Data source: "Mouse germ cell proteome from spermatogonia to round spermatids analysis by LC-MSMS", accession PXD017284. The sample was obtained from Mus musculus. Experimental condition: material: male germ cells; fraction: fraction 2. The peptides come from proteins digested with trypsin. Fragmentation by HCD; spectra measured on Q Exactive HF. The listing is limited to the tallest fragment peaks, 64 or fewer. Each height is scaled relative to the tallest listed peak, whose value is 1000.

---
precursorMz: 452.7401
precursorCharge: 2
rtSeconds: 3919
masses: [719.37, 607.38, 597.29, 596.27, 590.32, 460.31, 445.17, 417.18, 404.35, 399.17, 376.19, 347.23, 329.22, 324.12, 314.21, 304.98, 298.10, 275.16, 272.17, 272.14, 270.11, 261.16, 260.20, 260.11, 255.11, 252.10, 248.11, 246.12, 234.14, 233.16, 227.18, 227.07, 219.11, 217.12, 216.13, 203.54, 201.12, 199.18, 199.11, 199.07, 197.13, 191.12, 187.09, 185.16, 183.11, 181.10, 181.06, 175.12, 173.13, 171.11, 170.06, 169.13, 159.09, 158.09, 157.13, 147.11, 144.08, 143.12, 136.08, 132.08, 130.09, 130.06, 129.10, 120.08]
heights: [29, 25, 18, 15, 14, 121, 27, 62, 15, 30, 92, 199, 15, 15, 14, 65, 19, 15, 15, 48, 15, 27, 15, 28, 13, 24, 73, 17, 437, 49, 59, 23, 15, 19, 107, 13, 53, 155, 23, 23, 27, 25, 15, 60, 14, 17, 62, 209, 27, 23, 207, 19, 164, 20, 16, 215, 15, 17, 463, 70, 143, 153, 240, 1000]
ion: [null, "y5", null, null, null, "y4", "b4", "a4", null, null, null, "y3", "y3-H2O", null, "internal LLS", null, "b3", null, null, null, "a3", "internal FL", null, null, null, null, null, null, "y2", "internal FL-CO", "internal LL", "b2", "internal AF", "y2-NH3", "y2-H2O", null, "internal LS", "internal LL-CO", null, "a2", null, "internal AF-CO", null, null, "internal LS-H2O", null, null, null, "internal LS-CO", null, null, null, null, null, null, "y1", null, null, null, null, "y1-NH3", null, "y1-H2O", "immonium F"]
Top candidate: (-17.03)-QDAFLLSK (confidence 0.99)
Mods: cyclisation to pyroglutamate on the N-terminus
Precursor mass error: -5.0 ppm
Cleavages seen: 6 of 7
Source protein: Thimet oligopeptidase (Thop1, Q8C1A5)
Location: 668-675
Taxon: Mus musculus
Observed mass: 903.466 Da
Residues whose order the peaks leave open: Q1-D2